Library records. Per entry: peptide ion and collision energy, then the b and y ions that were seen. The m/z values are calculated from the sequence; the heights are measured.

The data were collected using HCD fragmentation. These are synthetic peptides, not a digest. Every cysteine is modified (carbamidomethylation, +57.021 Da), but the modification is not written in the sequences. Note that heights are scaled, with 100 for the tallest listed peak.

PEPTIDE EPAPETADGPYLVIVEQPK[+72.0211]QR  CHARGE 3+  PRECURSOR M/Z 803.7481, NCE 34
175.1190 17 y1
227.1026 5 b2
298.1397 4 b3
300.6768 7 y4^2+
303.1775 8 y2
395.1925 2 b4
503.2936 4 y3
600.3464 100 y4
696.3199 4 b7
728.4050 41 y5
811.3469 5 b8
857.4476 71 y6
857.4622 71 y14^2+
868.3683 35 b9
956.5160 84 y7
1069.6000 62 y8
1128.4844 51 b11
1168.6685 21 y9
1241.5685 23 b12
1340.6368 15 b13

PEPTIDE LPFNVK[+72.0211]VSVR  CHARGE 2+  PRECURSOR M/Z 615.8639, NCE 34
175.1190 19 y1
211.1441 21 b2
274.1874 4 y2
330.7056 1 y5^2+
358.2125 5 b3
361.2194 18 y3
380.2398 2 y6^2+
437.2613 1 y7^2+
460.2878 26 y4
472.2554 8 b4
510.7955 4 y8^2+
559.3218 64 y9^2+
571.3239 4 b5
660.4039 66 y5
759.4723 41 y6
771.4399 1 b6
870.5084 21 b7
873.5153 99 y7
1020.5837 100 y8
1117.6365 24 y9

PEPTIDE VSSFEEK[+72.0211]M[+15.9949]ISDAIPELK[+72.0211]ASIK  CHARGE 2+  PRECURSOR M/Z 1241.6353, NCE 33
147.1128 8 y1
187.1077 5 b2
274.1397 3 b3
347.2289 7 y3
418.2660 24 y4
421.2082 3 b4
618.3821 18 y5
731.4662 11 y6
879.4094 5 b7
957.5615 100 y8
1026.4448 5 b8
1070.6456 9 y9
1141.6827 10 y10
1256.7096 12 y11
1343.7417 19 y12
1456.8257 6 y13